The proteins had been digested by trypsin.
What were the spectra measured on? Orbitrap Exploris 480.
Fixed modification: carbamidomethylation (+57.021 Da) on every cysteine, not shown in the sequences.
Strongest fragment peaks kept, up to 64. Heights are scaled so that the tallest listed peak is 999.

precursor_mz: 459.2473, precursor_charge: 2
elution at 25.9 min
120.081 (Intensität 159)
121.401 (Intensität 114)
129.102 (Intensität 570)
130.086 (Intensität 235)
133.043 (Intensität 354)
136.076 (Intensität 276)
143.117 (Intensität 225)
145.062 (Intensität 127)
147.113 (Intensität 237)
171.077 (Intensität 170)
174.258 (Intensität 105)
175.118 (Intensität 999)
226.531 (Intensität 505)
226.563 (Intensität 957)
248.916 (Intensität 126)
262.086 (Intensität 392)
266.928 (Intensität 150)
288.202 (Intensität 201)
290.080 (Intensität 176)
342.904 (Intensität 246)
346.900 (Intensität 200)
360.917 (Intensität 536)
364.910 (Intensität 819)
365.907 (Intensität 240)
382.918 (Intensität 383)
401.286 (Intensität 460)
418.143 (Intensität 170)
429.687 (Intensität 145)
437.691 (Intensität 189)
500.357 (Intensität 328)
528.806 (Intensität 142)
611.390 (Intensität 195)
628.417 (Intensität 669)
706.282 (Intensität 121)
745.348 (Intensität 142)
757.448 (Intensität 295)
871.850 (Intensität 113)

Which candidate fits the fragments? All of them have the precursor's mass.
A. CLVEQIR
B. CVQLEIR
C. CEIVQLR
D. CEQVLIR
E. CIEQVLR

Best fit: D
Matches among the b and y ions: 3 for A, 3 for B, 5 for C, 8 for D and 3 for E.

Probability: 0.99
Matched peaks:
  175.118 y1
  628.417 y5
  401.286 y3
  262.086 a2
  133.043 a1
  500.357 y4
  757.448 y6
  288.202 y2
  611.390 y5-17
  290.080 b2
  418.143 b3